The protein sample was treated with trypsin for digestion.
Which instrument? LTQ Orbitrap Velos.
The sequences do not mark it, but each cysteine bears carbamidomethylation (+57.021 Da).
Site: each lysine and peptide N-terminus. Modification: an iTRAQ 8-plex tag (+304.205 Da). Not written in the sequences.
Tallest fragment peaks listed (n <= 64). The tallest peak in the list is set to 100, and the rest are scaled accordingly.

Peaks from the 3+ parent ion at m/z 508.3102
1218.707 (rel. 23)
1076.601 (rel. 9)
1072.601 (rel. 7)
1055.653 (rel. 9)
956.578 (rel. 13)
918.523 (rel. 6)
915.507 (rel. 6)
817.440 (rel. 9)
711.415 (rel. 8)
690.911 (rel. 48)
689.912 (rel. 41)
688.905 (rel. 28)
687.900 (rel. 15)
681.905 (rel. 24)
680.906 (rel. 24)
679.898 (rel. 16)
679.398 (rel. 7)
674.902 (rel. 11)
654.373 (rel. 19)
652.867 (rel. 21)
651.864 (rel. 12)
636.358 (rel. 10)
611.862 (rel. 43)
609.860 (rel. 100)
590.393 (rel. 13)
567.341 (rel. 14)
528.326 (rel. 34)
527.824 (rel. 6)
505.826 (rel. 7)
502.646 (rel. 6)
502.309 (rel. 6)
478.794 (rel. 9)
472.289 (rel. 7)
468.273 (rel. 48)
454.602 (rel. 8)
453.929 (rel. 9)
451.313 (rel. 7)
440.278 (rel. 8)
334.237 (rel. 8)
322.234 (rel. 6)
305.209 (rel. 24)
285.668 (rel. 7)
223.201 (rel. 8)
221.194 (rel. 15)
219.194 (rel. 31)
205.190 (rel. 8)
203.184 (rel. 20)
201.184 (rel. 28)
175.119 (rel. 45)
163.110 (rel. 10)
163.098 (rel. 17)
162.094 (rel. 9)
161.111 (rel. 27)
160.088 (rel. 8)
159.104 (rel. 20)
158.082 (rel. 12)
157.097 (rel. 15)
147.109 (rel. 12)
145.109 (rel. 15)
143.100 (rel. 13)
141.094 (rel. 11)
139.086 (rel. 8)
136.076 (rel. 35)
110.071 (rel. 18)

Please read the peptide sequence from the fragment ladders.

The precursor ion (m/z 508.3102, charge 3+) has a neutral mass of 1521.909 Da.

Starting from water plus a proton (19.018), the y series reads from the C-terminus:
y1 175.119: +156.101 = R
y 956.578: +781.459 = an open gap
y 1055.653: +99.075 = V
From the final y ion to the whole peptide (MH+): 467.26 = Y with the terminal +304.21

b ladder, starting at 1.007 for a proton, read from the N-terminus:
b1 468.273: +467.266 = Y with the terminal +304.21
b2 567.341: +99.068 = V
b3 654.373: +87.032 = S
b4 817.440: +163.067 = Y
Between the last b ion and the whole peptide (MH+ - H2O): 687.47 = an open gap

The complement of y 175.119 lies 531.36 from b 817.440: a gap that may be K(+304.21) + V (this step gives no order)

Partial sequence: YVSY<531.36>R.

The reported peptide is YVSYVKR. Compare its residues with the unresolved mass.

VK[iTRAQ8plex] weighs 531.369, for the gap of 531.36.
The whole peptide comes to 1521.913 Da, against 1521.909 measured.

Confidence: highly likely
Interpreted peaks: 175.119: y1, 956.578: y5, 478.794: y5(2+), 1055.653: y6, 528.326: y6(2+), 468.273: b1, 567.341: b2, 654.373: b3, 817.440: b4, 674.902: b6(2+), 590.393: y2-17, 636.358: b3-18, 440.278: a1, 502.309: precursor-18(3+), 136.076: Y immonium, 305.209: cleaved tag, 502.646: precursor-18(3+)+i